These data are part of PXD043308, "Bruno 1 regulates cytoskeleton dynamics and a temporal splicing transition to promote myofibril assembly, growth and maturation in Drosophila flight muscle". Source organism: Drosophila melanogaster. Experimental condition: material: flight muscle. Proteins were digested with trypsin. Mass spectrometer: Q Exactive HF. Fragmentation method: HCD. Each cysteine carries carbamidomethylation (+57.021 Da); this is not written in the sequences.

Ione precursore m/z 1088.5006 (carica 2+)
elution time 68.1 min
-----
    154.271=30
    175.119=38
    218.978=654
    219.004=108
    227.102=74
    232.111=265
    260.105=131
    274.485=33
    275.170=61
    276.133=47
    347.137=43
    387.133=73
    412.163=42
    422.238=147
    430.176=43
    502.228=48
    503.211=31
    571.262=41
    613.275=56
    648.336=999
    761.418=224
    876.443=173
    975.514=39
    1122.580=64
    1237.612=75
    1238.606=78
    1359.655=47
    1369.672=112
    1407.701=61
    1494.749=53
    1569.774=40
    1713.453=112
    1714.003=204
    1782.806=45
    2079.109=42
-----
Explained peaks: {"y2": 275.17, "y3": 422.24, "y5": 648.34, "y6": 761.42, "y7": 876.44, "y8": 975.51, "y9": 1122.58, "y10": 1237.61, "y12": 1407.70, "y13": 1494.75, "b2": 260.11, "b3": 347.14, "b4-H2O": 430.18, "a2": 232.11, "PE internal": 227.10, "FQ internal": 276.13, "PEFQ internal": 502.23, "y10 isotope": 1238.61}
Assignment: CVSTM(+15.99)SSGIDFVDIPEFQK (confidence 0.99)
Mods: oxidation on M5
Monoisotopic mass: 2174.9864 Da
Error: +0.1 ppm
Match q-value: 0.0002
Protein's organism: Drosophila melanogaster
Observed mass: 2174.987 Da
Residues the ladder does not order: C1-V2, T4-S6, G8-I9, P15-E16, Q18-K19